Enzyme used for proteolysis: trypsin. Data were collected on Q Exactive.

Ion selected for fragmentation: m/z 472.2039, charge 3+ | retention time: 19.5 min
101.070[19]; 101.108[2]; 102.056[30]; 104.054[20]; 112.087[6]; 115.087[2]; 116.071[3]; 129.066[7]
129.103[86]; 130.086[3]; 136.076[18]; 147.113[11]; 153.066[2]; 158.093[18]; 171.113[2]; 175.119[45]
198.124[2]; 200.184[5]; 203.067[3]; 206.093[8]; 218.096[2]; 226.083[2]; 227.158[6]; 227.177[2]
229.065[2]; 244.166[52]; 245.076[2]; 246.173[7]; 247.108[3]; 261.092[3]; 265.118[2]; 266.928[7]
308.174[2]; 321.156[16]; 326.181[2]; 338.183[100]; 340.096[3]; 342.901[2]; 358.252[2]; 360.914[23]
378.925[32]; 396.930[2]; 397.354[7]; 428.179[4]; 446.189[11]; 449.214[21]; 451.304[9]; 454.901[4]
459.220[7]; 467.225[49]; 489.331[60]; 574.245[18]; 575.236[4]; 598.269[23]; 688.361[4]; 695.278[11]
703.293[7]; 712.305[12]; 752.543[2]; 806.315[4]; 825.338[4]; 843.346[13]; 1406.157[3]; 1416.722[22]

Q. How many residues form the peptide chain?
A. Number of residues: 12.

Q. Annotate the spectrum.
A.
101.070 → a(2)+
101.108 → imm K
102.056 → imm E
104.054 → imm M
112.087 → imm R-NH3
129.066 → b(2)+
136.076 → imm Y
158.093 → y(1)-NH3+
175.119 → y(1)+
203.067 → internal-SD
245.076 → internal-DE
261.092 → internal-ME
321.156 → y(2)-NH3+
326.181 → b(4)-H2O+
338.183 → y(2)+
446.189 → internal-KSDD
449.214 → y(3)-H2O+
459.220 → b(5)+
467.225 → y(3)+
574.245 → b(6)+
598.269 → y(4)+
695.278 → y(5)-NH3+
703.293 → b(7)+
712.305 → y(5)+

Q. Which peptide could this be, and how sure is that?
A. GAKSDDENMEYR 0.99

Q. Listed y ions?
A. y1, y2, y3, y4 and y5.

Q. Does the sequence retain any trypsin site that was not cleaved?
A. Missed sites: 1, after K3.

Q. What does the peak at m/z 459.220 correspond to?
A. m/z 459.220 represents b(5)+, namely the first 5 residues (GAKSD), charge 1+.

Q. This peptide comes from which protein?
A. DNA-directed RNA polymerase subunit beta (rpoB, A0A0B7GX19, Treponema phagedenis), residues 705 to 716.